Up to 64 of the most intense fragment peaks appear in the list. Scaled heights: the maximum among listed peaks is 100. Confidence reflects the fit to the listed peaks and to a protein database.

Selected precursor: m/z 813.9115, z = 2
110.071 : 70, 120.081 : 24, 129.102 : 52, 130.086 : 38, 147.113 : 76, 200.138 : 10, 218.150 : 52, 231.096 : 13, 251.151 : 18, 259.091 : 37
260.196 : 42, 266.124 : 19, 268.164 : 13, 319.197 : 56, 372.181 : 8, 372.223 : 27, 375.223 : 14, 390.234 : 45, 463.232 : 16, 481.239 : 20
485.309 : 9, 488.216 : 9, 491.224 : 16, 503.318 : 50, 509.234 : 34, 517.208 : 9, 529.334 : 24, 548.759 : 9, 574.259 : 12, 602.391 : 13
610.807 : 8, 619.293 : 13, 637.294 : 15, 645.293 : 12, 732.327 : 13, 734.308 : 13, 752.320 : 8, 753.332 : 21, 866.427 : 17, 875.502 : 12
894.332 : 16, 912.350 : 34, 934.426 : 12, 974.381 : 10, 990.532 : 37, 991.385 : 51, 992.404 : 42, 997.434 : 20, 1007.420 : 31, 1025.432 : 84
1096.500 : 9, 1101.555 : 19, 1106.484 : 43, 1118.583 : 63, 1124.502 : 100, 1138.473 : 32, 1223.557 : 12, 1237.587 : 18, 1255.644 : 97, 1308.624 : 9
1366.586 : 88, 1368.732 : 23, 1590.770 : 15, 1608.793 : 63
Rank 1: EELHQDC[+57.0215]LVLATAK, 0.99
PTMs: carbamidomethylation on C7
Monoisotopic mass: 1625.8083 Da
Precursor mass error: +0.1 ppm
Explained intensity: 70%
Bond coverage: 12 of 13
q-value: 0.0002
Observed mass: 1625.808 Da
Peak labels:
| m/z | ion |
|---|---|
| 110.071 | imm(H) |
| 129.102 | y1-H2O |
| 130.086 | y1-NH3 |
| 147.113 | y1 |
| 200.138 | y2-H2O |
| 218.150 | y2 |
| 231.096 | a2 |
| 251.151 | int(LH) |
| 259.091 | b2 |
| 266.124 | int(HQ) |
| 319.197 | y3 |
| 372.223 | y4-H2O |
| 390.234 | y4 |
| 481.239 | a4 |
| 485.309 | y5-H2O |
| 488.216 | int(DC[+57.0215]LV) |
| 491.224 | b4-H2O |
| 503.318 | y5 |
| 509.234 | b4 |
| 517.208 | int(QDC[+57.0215]L) |
| 602.391 | y6 |
| 619.293 | b10²⁺ |
| 637.294 | b5 |
| 734.308 | b6-H2O |
| 752.320 | b6 |
| 875.502 | y8 |
| 894.332 | b7-H2O |
| 912.350 | b7 |
| 990.532 | y9 |
| 997.434 | a8 |
| 1007.420 | b8-H2O |
| 1025.432 | b8 |
| 1096.500 | a9 |
| 1101.555 | y10-NH3 |
| 1106.484 | b9-H2O |
| 1118.583 | y10 |
| 1124.502 | b9 |
| 1237.587 | b10 |
| 1255.644 | y11 |
| 1308.624 | b11 |
| 1368.732 | y12 |

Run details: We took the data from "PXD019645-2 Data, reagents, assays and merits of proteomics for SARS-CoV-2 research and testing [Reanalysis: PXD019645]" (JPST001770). Enzyme used for proteolysis: trypsin. The peptides were measured on Orbitrap Fusion Lumos.